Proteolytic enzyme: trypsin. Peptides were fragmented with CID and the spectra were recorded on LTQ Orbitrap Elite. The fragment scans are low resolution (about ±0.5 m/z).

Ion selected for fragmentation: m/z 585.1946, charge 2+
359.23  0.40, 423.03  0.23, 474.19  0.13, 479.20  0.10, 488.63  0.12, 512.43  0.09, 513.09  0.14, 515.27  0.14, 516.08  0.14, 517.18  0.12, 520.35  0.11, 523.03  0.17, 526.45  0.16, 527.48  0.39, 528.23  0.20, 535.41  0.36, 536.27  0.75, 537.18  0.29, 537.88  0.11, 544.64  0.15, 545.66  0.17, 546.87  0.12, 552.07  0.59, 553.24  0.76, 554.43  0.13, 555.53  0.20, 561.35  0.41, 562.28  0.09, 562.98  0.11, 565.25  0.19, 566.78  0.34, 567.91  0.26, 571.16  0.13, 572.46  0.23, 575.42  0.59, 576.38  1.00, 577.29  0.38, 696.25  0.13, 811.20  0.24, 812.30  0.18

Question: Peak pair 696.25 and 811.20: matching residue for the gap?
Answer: The gap equals 114.95 and corresponds to aspartate (D), which has a residue mass of 115.03.

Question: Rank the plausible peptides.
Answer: {"DHS(+79.97)M(+15.99)EDPDK": 0.98}

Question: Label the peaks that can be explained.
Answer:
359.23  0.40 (y3+), 423.03  0.23 (unassigned), 474.19  0.13 (y4+), 479.20  0.10 (unassigned), 488.63  0.12 (unassigned), 512.43  0.09 (unassigned), 513.09  0.14 (unassigned), 515.27  0.14 (unassigned), 516.08  0.14 (unassigned), 517.18  0.12 (unassigned), 520.35  0.11 (unassigned), 523.03  0.17 (unassigned), 526.45  0.16 (unassigned), 527.48  0.39 (unassigned), 528.23  0.20 (unassigned), 535.41  0.36 (unassigned), 536.27  0.75 (p-H3PO4++), 537.18  0.29 (unassigned), 537.88  0.11 (unassigned), 544.64  0.15 (unassigned), 545.66  0.17 (unassigned), 546.87  0.12 (unassigned), 552.07  0.59 (unassigned), 553.24  0.76 (unassigned), 554.43  0.13 (unassigned), 555.53  0.20 (unassigned), 561.35  0.41 (unassigned), 562.28  0.09 (unassigned), 562.98  0.11 (unassigned), 565.25  0.19 (unassigned), 566.78  0.34 (unassigned), 567.91  0.26 (unassigned), 571.16  0.13 (unassigned), 572.46  0.23 (unassigned), 575.42  0.59 (unassigned), 576.38  1.00 (p-H2O++), 577.29  0.38 (unassigned), 696.25  0.13 (b5+), 811.20  0.24 (b6+), 812.30  0.18 (unassigned)

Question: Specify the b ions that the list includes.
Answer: b5 and b6.

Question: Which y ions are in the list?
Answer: y3 and y4.

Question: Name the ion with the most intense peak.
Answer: m/z 576.38 is identified as p-H2O++, representing the whole peptide after loss of water.